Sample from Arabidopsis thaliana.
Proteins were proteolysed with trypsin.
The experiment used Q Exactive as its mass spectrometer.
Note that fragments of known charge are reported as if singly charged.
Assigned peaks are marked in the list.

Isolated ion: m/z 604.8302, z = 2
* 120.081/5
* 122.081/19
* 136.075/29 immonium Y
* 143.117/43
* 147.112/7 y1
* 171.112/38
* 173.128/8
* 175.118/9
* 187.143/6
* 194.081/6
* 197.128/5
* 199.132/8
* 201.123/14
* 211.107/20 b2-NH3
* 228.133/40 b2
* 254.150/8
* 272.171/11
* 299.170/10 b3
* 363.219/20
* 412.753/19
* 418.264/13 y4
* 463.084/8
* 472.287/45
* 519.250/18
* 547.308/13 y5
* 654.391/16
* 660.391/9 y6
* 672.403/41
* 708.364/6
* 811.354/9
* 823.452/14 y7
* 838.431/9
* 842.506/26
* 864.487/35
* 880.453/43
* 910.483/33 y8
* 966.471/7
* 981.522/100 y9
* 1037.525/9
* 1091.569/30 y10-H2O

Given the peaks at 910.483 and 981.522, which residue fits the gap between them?
A gap of 71.039 fits alanine (A), residue mass 71.037.

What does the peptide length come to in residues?
11 residues.

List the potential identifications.
VQASYLEATVK (confidence 99%)